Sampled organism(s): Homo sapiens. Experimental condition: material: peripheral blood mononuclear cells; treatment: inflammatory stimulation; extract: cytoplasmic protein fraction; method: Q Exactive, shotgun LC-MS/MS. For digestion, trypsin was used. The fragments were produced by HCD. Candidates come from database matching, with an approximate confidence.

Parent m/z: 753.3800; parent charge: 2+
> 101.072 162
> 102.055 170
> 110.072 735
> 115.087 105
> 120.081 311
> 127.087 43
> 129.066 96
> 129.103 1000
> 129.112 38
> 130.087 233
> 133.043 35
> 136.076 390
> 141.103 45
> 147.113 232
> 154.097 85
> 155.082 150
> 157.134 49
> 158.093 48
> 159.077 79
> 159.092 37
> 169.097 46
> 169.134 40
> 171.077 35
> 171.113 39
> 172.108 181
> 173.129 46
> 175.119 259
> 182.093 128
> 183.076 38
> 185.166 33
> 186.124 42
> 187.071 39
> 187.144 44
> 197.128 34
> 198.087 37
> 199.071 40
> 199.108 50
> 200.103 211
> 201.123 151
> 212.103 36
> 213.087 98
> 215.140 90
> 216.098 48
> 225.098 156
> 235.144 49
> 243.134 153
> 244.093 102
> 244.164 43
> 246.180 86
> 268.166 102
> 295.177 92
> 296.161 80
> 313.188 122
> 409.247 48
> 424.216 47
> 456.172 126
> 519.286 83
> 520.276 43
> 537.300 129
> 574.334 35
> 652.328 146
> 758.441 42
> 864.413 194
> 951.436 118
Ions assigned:
101.072	a1
102.055	immonium E
129.103	y1-H2O
130.087	y1-NH3
136.076	immonium Y
147.113	y1
172.108	a2
182.093	b2-H2O
183.076	b2-NH3
200.103	b2
246.180	y2
295.177	b3-H2O
296.161	b3-NH3
313.188	b3
409.247	y3
424.216	b4-H2O
456.172	int(PDN(deam)Q)
520.276	y4-NH3
537.300	y4
652.328	y5
864.413	y7
951.436	y8
Peptide candidates:
1. QAIELSPDN(deam)QYVK 85%
2. QAIELSPDNQ(deam)YVK 15%
The doubt is over which residue is modified.
Modifications: deamidation on N9; Chemical formula: C66H104N16O24; Monoisotopic mass: 1504.7409 Da; Error: +3.0 ppm; Protein: Interferon-induced protein with tetratricopeptide repeats 3 (IFIT3, O14879); Position in protein: 198-210; Organism: Homo sapiens; Precursor neutral mass: 1504.745 Da; Residues the ladder does not order: Q1-A2, E4-L5, P7-D8